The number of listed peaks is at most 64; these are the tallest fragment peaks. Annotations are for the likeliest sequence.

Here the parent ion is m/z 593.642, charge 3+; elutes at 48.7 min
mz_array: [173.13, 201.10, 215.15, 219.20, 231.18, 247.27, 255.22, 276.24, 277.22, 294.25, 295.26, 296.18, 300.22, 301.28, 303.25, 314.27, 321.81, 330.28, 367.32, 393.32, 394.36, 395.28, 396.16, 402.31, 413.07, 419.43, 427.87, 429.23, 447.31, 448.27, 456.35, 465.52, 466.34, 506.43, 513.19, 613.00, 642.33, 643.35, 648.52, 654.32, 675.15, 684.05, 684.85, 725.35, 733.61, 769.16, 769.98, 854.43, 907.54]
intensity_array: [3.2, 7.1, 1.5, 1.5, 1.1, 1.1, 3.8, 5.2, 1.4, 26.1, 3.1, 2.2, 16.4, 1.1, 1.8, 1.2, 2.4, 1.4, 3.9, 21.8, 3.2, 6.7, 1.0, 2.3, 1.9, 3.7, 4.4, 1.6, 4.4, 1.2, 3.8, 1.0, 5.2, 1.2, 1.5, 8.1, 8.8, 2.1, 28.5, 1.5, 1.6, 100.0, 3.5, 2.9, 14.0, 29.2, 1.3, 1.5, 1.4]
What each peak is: 642.33 [y6] | 321.81 [y6++] | 427.87 [y8++] | 613.00 [y12++] | 648.52 [y13++] | 684.05 [y14++] | 733.61 [y15++] | 769.16 [y16++] | 447.31 [y9-H2O++] | 395.28 [b4-H2O] | 466.34 [b5-H2O] | 396.16 [b4-H2O isotope] | 643.35 [y6 isotope]
Suggested sequence: EIAVAAK[Carbamidomethyl]AGGPDPNANAR
Posterior probability: 65%
Alternatives: nothing close
Neutral mass: 1777.904 Da

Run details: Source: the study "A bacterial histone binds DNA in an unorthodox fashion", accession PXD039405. The sample: organism: Bdellovibrio bacteriovorus; material: cells; extract: sucrose gradient top fraction (soluble cytosolic proteins); method: LTQ Orbitrap Velos, CID, 120 min stepped gradient. Digestion: trypsin. Spectra were acquired by CID fragmentation. Fragment tolerance: 0.5 m/z.